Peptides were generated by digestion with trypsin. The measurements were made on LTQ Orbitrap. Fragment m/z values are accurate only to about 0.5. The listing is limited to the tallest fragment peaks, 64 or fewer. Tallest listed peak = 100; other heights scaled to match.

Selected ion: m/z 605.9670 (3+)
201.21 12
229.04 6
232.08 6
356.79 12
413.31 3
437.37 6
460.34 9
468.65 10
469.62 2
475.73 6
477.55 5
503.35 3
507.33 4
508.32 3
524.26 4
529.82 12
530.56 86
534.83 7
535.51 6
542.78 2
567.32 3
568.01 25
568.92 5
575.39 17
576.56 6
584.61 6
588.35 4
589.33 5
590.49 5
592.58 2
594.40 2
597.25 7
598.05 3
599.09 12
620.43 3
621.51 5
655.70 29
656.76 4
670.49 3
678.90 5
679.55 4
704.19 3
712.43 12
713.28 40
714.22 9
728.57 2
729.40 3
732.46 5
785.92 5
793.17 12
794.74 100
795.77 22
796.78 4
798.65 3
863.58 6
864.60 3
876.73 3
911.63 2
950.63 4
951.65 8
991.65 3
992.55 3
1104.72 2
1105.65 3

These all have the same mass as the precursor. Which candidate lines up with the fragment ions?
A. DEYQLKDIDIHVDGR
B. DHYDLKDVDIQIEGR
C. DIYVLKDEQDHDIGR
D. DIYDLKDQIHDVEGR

D

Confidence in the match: 99%
Ions assigned: 232.08 -> y2; 460.34 -> y4; 575.39 -> y5; 712.43 -> y6; 356.79 -> y6++; 413.31 -> y7++; 477.55 -> y8++; 534.83 -> y9++; 599.09 -> y10++; 655.70 -> y11++; 713.28 -> y12++; 794.74 -> y13++; 568.01 -> y14+++; 507.33 -> b4; 620.43 -> b5; 863.58 -> b7; 991.65 -> b8; 1104.72 -> b9; 621.51 -> b10++; 678.90 -> b11++; 728.57 -> b12++; 793.17 -> b13++; 201.21 -> a2; 468.65 -> y8-H2O++ or y8-NH3++; 576.56 -> y5 13C; 864.60 -> b7 13C